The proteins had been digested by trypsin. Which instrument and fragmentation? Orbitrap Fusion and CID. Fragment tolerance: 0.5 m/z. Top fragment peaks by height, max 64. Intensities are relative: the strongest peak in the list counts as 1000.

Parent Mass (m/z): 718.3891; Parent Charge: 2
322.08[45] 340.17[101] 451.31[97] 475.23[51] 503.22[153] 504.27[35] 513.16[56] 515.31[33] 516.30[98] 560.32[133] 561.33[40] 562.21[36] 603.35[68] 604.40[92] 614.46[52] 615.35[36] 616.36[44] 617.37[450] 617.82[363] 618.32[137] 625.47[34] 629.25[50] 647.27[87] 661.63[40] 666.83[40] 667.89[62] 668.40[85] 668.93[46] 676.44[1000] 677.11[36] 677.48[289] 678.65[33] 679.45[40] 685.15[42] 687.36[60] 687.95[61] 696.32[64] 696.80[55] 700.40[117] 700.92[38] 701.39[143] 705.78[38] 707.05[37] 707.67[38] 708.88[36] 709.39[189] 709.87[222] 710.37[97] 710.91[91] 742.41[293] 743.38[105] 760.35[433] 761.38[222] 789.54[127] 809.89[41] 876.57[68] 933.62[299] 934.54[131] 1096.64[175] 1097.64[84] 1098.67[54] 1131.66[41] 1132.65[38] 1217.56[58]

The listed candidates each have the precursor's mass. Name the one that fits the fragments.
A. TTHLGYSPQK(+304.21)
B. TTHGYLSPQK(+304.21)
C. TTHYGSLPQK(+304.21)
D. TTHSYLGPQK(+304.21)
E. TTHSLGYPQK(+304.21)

C
b and y ions that find a matching peak: 7 for A, 9 for B, 13 for C, 7 for D and 7 for E.

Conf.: firm, 99%
Ion assignments:
| m/z | ion |
|---|---|
| 451.31 | y1 |
| 676.44 | y3 |
| 789.54 | y4 |
| 876.57 | y5 |
| 933.62 | y6 |
| 1096.64 | y7 |
| 617.37 | y8++ |
| 667.89 | y9++ |
| 340.17 | b3 |
| 503.22 | b4 |
| 560.32 | b5 |
| 647.27 | b6 |
| 760.35 | b7 |
| 322.08 | b3-H2O |
| 629.25 | b6-H2O |
| 742.41 | b7-H2O |
| 475.23 | a4 |
| 709.39 | precursor-H2O++ |
| 504.27 | b4 M+1 |
| 743.38 | b7-H2O M+1 |
| 761.38 | b7 M+1 |
| 934.54 | y6 M+1 |
| 1097.64 | y7 M+1 |